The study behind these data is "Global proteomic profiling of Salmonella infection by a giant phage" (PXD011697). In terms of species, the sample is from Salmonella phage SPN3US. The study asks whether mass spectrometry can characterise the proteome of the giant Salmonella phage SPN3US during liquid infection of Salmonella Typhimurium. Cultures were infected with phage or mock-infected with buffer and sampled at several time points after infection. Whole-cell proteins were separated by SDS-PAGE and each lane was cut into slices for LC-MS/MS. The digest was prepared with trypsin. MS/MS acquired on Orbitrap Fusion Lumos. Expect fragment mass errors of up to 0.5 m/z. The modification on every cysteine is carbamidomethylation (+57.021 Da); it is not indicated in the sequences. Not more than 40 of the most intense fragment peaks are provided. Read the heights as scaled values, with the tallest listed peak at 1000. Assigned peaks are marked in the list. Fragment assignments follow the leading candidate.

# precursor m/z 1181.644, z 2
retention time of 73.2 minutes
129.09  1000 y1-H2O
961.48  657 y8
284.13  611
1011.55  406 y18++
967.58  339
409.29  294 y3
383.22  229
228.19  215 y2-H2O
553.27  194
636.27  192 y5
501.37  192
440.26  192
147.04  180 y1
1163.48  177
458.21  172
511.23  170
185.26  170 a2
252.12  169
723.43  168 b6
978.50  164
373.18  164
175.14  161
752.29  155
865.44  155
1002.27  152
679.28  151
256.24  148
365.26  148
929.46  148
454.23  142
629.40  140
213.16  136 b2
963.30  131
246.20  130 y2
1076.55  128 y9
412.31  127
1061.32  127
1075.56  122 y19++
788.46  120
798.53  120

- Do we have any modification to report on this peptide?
  None to report.

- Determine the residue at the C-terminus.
  K = lysine.

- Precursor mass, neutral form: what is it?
  2361.273 Da, where the mass equals 2 times (m/z − 1.00728).

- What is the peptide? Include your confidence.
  {"LVKPWVGGYTGKDPLDNIYVK": "almost certain"}

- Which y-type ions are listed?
  y1, y2, y3, y5, y8, y9, y18 and y19.